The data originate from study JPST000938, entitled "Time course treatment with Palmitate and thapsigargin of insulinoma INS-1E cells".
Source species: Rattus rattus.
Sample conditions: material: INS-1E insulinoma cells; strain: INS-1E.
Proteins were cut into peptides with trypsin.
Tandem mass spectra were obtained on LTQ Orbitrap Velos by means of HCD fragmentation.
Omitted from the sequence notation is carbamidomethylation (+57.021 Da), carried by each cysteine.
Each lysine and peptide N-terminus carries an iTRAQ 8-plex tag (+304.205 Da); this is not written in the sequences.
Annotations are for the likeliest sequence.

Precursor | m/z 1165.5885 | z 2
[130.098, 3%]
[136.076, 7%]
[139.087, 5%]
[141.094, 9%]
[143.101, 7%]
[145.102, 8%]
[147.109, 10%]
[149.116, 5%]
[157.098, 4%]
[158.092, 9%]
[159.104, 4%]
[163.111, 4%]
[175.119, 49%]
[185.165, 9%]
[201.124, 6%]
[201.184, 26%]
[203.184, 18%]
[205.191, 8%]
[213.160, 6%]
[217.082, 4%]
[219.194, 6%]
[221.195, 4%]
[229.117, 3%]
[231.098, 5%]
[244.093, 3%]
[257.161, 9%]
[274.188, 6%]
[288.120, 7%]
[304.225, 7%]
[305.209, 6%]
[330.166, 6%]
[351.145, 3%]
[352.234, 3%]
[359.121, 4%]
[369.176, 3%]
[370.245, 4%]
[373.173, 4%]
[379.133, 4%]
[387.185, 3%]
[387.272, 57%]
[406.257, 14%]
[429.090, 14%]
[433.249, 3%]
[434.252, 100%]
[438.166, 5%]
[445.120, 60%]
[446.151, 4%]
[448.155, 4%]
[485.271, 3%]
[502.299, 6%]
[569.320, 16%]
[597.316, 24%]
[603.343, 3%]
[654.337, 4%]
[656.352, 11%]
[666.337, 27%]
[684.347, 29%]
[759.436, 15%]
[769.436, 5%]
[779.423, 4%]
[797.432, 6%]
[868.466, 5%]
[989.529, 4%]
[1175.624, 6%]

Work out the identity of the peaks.
175.119: y1, 274.188: y2, 387.272: y3, 502.299: y4, 603.343: y5, 759.436: y7, 989.529: y9, 1175.624: y11, 434.252: b1, 597.316: b2, 684.347: b3, 797.432: b4, 868.466: b5, 158.092: y1-NH3, 257.161: y2-NH3, 370.245: y3-NH3, 485.271: y4-NH3, 666.337: b3-H2O, 779.423: b4-H2O, 406.257: a1, 569.320: a2, 656.352: a3, 769.436: a4, 157.098: internal-GV, 185.165: internal-LV-CO, 201.124: internal-SI, 213.160: internal-LV, 217.082: internal-TD, 229.117: internal-DL, 231.098: internal-TE, 244.093: internal-AGD, 288.120: internal-TEG, 330.166: internal-VTE, 359.121: internal-AGDD, 373.173: internal-GVTD, 387.185: internal-VTEG, 136.076: Imm-Y, 305.209: cleaved tag

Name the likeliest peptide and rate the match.
EYSIAGDDSVTEGVTDLVR
P(correct): 99%